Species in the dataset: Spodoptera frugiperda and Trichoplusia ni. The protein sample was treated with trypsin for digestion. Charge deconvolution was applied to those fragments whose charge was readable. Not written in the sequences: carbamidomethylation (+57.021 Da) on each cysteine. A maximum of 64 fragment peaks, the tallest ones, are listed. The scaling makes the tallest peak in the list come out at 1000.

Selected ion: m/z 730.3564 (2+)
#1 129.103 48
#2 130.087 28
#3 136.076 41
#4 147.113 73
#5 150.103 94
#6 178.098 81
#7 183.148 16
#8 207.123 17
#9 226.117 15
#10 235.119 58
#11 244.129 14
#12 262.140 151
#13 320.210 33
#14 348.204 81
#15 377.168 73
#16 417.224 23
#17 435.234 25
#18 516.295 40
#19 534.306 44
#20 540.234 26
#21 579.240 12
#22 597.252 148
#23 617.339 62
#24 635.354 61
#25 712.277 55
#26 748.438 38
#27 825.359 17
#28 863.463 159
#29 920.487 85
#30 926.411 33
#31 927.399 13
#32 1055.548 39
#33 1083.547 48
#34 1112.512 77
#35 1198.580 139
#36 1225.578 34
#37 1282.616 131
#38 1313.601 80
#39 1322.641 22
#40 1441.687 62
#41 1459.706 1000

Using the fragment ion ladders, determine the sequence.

Precursor record: m/z 730.3564 | charge 2+ | neutral mass 1458.698 Da.

y series | from C-terminus | start H2O + H+ (19.018):
y1 147.113: +128.095 = K
y2 262.140: +115.027 = D
y3 377.168: +115.028 = D
y4 540.234: +163.066 = Y
y5 597.252: +57.018 = G
y6 712.277: +115.025 = D
y7 825.359: +113.082 = L/I
y8 926.411: +101.052 = T
Between the last y ion and the whole peptide (MH+): 533.29 = a gap that this step does not resolve

The b series goes from the N-terminus, and its starting value is a proton (1.007):
b(n) 635.354: +634.347 = a gap that this step does not resolve
b(n) 748.438: +113.084 = L/I
b(n) 863.463: +115.025 = D
b(n) 920.487: +57.024 = G
b(n) 1083.547: +163.060 = Y
b(n) 1198.580: +115.033 = D
b(n) 1313.601: +115.021 = D
Subtracting water and the last b ion from MH+: 128.09 = K

From these steps alone: <gap 533.29>TLDGYDDK. Each L may be isoleucine.

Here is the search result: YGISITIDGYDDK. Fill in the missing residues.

The gap of 533.29 is YGISI, calculated 533.285.
Whole peptide: calculated 1458.688 Da, measured 1458.698.

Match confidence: probable
Annotation: 147.113 (y1), 262.140 (y2), 377.168 (y3), 540.234 (y4), 597.252 (y5), 712.277 (y6), 825.359 (y7), 926.411 (y8), 635.354 (b6), 748.438 (b7), 863.463 (b8), 920.487 (b9), 1083.547 (b10), 1198.580 (b11), 1313.601 (b12), 129.103 (y1-18), 130.087 (y1-17), 244.129 (y2-18), 579.240 (y5-18), 617.339 (b6-18), 1055.548 (a10), 1459.706 (p), 136.076 (Y immonium)